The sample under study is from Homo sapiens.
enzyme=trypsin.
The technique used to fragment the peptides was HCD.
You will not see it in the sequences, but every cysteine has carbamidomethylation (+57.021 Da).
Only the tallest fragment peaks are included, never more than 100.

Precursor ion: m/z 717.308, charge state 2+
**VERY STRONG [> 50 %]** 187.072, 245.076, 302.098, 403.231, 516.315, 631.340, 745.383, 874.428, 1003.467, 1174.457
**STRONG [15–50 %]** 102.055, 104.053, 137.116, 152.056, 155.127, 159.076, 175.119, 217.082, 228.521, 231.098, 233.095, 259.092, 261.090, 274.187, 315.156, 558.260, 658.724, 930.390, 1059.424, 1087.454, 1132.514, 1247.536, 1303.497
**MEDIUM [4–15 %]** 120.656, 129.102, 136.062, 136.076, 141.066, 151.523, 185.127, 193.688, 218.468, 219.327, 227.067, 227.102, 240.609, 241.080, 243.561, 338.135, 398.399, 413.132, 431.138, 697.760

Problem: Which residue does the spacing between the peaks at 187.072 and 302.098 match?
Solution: The match is aspartate (D): gap 115.026, residue mass 115.027.

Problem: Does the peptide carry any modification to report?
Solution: Yes, the peptide is modified: deamidation on N8.

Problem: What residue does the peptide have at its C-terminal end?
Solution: The residue is arginine (R).

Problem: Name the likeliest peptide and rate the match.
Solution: GEDEEENN(deam)LEVR [secure]

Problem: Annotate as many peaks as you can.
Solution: 102.06: Imm-E, 159.08: a2, 175.12: y1, 187.07: b2, 217.08: internal ED-CO, 227.07: internal ED-H2O, 231.10: internal EE-CO, 241.08: internal EE-H2O, 245.08: internal ED, 259.09: internal EE, 274.19: y2, 302.10: b3, 403.23: y3, 413.13: b4-H2O, 431.14: b4, 516.32: y4, 631.34: y5, 745.38: y6, 874.43: y7, 1003.47: y8, 1132.51: y9, 1247.54: y10

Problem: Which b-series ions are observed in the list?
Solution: b2, b3 and b4.

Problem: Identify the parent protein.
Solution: Dolichyl-diphosphooligosaccharide--protein glycosyltransferase subunit 1 (RPN1, P04843), residues 90 to 101.

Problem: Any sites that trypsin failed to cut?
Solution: No, none.